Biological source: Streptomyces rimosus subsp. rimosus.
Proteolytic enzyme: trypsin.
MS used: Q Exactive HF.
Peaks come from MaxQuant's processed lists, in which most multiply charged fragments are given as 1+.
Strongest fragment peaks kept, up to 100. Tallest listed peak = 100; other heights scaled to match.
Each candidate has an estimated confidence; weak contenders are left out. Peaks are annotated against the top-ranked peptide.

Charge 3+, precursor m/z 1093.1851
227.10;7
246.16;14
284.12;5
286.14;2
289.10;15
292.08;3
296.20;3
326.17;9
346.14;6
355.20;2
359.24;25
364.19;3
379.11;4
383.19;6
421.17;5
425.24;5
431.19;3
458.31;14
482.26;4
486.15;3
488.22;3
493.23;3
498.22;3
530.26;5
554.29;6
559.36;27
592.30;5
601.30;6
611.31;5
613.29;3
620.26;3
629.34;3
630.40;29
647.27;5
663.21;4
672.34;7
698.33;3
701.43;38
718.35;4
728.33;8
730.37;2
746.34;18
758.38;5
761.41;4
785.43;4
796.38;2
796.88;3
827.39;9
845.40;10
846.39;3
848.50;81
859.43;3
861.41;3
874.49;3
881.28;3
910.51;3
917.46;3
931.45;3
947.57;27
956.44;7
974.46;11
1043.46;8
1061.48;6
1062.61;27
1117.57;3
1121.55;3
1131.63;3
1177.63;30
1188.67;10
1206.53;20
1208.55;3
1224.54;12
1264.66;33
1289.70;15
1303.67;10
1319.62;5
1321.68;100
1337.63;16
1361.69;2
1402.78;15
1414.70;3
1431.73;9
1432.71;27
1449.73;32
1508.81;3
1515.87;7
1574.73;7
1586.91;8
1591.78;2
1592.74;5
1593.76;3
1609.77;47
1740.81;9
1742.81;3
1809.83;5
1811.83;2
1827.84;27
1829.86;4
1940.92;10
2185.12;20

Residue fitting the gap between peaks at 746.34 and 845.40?
The separation is 99.06, consistent with valine (V) at residue mass 99.07.

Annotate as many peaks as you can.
{"y2+ +AR": 246.16, "y3+ +L": 359.24, "y4+ +V": 458.31, "y5+ +T": 559.36, "y6+ +A": 630.40, "y7+ +A": 701.43, "y8+ +F": 848.50, "y9+ +V": 947.57, "y11+ +DD": 1177.63, "y12+ +S": 1264.66, "y13+ +G": 1321.68, "y14+ +Q": 1449.73, "y15+ +C[Carbamidomethyl]": 1609.77, "y16+ +M": 1740.81, "y17+ +S": 1827.84, "y18+ +I": 1940.92, "b4+": 421.17, "b6+ +PE": 647.27, "b7+ +V": 746.34, "b8+ +V": 845.40, "b10+ +ES": 1061.48, "b11+ +Y": 1224.54, "b12+ +I": 1337.63, "y13-H2O+": 1303.67, "y14-H2O+": 1431.73, "y15-NH3+": 1592.74, "y15-H2O++": 796.38, "y15-NH3++": 796.88, "y17-H2O+": 1809.83, "b3-H2O+": 346.14, "b7-H2O+": 728.33, "b8-H2O+": 827.39, "b9-H2O+": 956.44, "b10-H2O+": 1043.46, "b11-H2O+": 1206.53, "b12-H2O+": 1319.62, "b13-H2O+": 1432.71, "a7+": 718.35, "PE internal": 227.10, "GPE internal": 284.12, "C[Carbamidomethyl]Q internal": 289.10, "MC[Carbamidomethyl] internal": 292.08, "PEV internal": 326.17, "SYI internal": 364.19, "SMC[Carbamidomethyl] internal": 379.11, "GPEV internal": 383.19, "PEVV internal": 425.24, "FGPE internal": 431.19, "ESYI internal": 493.23, "PEVVE internal": 554.29}

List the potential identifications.
DTFGPEVVESYIISMC[Carbamidomethyl]QGSDDVFAATVLAR
Chance of being right: 99%

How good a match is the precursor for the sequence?
From the calculated m/z, 1093.1846, an error of +0.5 ppm follows.

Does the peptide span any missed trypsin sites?
Count: 0.